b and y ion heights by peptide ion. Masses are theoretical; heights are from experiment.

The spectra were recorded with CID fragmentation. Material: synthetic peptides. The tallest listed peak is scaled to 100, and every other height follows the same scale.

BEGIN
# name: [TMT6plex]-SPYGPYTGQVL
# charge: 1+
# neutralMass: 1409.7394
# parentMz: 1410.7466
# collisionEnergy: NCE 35
m/z,Relative (%),Annotation
577.318,13.0,b3
634.340,13.0,b4
731.393,1.0,b5
777.414,9.0,y7
834.436,12.0,y8
894.456,22.0,b6
995.504,27.0,b7
997.499,2.0,y9
1052.525,16.0,b8
1094.552,82.0,y10
1180.584,78.0,b9
1279.652,100.0,b10
END

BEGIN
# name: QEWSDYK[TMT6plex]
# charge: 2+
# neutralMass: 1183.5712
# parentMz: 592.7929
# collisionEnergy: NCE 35
m/z,Relative (%),Annotation
258.108,11.0,b2
371.203,5.0,y4 2+
376.276,100.0,y1
444.188,14.0,b3
464.242,34.0,y5 2+
528.764,7.0,y6 2+
531.220,7.0,b4
539.339,93.0,y2
646.247,10.0,b5
654.366,47.0,y3
741.398,58.0,y4
809.310,7.0,b6
927.477,37.0,y5
1056.520,1.0,y6
END

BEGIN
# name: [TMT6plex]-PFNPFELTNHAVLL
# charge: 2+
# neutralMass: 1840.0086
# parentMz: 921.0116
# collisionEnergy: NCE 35
m/z,Relative (%),Annotation
588.334,3.0,b3
685.387,2.0,b4
713.869,25.0,b10 2+
749.388,58.0,b11 2+
757.904,1.0,y13 2+
767.441,2.0,y7
798.922,100.0,b12 2+
832.456,3.0,b5
855.464,72.0,b13 2+
880.525,3.0,y8
961.498,4.0,b6
1074.582,2.0,b7
1175.630,3.0,b8
1253.689,1.0,y11
1289.673,5.0,b9
END

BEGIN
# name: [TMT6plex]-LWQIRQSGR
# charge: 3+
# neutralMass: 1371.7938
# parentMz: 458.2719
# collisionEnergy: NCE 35
m/z,Relative (%),Annotation
175.119,15.8,y1
232.140,5.3,y2
302.170,5.3,y5 2+
319.172,23.7,y3
343.254,31.6,b1
358.712,5.3,y6 2+
422.741,5.3,y7 2+
447.231,50.0,y4
463.792,29.0,b5 2+
515.781,29.0,y8 2+
527.822,13.2,b6 2+
529.334,42.1,b2
571.338,23.7,b7 2+
599.848,100.0,b8 2+
657.392,63.1,b3
770.476,10.5,b4
END

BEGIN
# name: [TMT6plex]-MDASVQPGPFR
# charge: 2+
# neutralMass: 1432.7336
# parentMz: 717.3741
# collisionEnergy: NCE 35
m/z,Relative (%),Annotation
287.161,1.0,y5 2+
322.187,1.0,y2
361.211,15.0,b1
419.240,1.0,y3
444.240,1.0,y8 2+
476.238,100.0,b2
537.272,1.0,y10 2+
547.275,16.0,b3
573.314,43.0,y5
634.307,21.0,b4
701.373,18.0,y6
733.375,23.0,b5
800.441,8.0,y7
861.434,90.0,b6
887.473,20.0,y8
958.487,100.0,b7
1015.508,10.0,b8
1073.537,33.0,y10
1259.629,7.0,b10
END

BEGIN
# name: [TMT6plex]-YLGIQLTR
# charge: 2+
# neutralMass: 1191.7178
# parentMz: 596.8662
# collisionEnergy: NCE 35
m/z,Relative (%),Annotation
175.119,9.0,y1
259.158,13.0,y4 2+
276.167,5.0,y2
389.251,5.0,y3
393.234,50.0,b1
506.318,41.0,b2
517.309,12.0,y4
563.339,59.0,b3
630.393,14.0,y5
676.423,59.0,b4
687.415,77.0,y6
800.499,100.0,y7
804.482,98.0,b5
917.566,48.0,b6
1018.613,50.0,b7
END

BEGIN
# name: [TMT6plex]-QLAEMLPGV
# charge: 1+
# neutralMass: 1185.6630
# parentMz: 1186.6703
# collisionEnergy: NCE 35
m/z,Relative (%),Annotation
358.229,1.0,b1
471.313,3.0,b2
542.350,5.0,b3
671.393,18.0,b4
802.433,54.0,b5
915.517,100.0,b6
1012.570,2.0,b7
1069.591,3.0,b8
END

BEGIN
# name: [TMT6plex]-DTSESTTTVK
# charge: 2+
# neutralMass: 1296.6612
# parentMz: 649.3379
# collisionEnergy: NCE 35
m/z,Relative (%),Annotation
246.181,29.2,y2
345.197,25.0,b1
347.229,41.7,y3
426.719,12.5,y8 2+
446.245,16.7,b2
448.277,20.8,y4
477.243,20.8,y9 2+
533.277,41.7,b3
549.324,33.3,y5
636.356,58.3,y6
662.319,100.0,b4
749.352,79.2,b5
765.399,20.8,y7
850.399,79.2,b6
852.431,16.7,y8
951.447,58.3,b7
953.479,41.7,y9
1052.495,87.5,b8
1151.563,54.2,b9
END

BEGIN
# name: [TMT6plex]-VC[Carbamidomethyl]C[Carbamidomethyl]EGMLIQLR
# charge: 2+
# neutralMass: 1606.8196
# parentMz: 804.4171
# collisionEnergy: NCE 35
m/z,Relative (%),Annotation
288.203,4.2,y2
329.239,18.8,b1
416.262,10.4,y3
489.269,16.7,b2
529.346,10.4,y4
560.286,4.2,y9 2+
642.430,12.5,y5
649.300,8.3,b3
773.470,100.0,y6
778.343,35.4,b4
830.492,52.1,y7
835.364,18.8,b5
959.534,12.5,y8
966.404,37.5,b6
1079.489,52.1,b7
1119.565,25.0,y9
1192.573,39.6,b8
1279.596,62.5,y10
1320.631,22.9,b9
1433.715,22.9,b10
END

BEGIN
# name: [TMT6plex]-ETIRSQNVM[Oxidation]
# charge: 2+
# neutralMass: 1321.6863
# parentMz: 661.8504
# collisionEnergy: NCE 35
m/z,Relative (%),Annotation
265.122,3.1,y2
359.213,14.1,b1
365.226,3.1,b4 2+
408.742,1.6,b5 2+
460.260,7.8,b2
472.772,7.8,b6 2+
507.223,17.2,y4
529.793,45.3,b7 2+
573.345,10.9,b3
579.327,100.0,b8 2+
594.255,9.4,y5
729.446,7.8,b4
750.356,4.7,y6
816.478,3.1,b5
863.440,3.1,y7
944.536,3.1,b6
964.488,14.1,y8
1058.579,4.7,b7
1157.648,7.8,b8
END

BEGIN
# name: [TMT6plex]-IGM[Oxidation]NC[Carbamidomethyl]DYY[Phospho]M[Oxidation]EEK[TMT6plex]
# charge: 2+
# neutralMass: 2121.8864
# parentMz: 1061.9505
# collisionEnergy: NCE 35
m/z,Relative (%),Annotation
343.254,17.0,b1
376.276,32.0,y1
400.276,9.0,b2
505.318,29.0,y2
547.311,6.0,b3
634.361,6.0,y3
661.354,9.0,b4
731.777,2.0,y8 2+
781.396,10.0,y4
788.799,8.0,y9 2+
821.385,9.0,b5
862.316,1.0,y10 2+
890.827,3.0,y11 2+
936.412,100.0,b6
1024.426,22.0,y5
1099.475,8.0,b7
1187.489,81.0,y6
1302.516,14.0,y7
1342.505,9.0,b8
1462.547,9.0,y8
1489.540,3.0,b9
1576.590,12.0,y9
1618.583,11.0,b10
1723.625,1.0,y10
1747.625,17.0,b11
1780.647,12.0,y11
END

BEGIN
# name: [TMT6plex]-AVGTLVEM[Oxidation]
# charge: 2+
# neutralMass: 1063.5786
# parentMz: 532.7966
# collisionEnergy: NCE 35
m/z,Relative (%),Annotation
166.053,10.0,y1
295.096,38.0,y2
301.207,3.0,b1
394.164,17.0,y3
400.276,4.0,b2
457.297,2.0,b3
507.248,11.0,y4
558.345,4.0,b4
608.296,1.0,y5
665.317,3.0,y6
671.429,25.0,b5
764.386,3.0,y7
770.497,100.0,b6
899.540,54.0,b7
END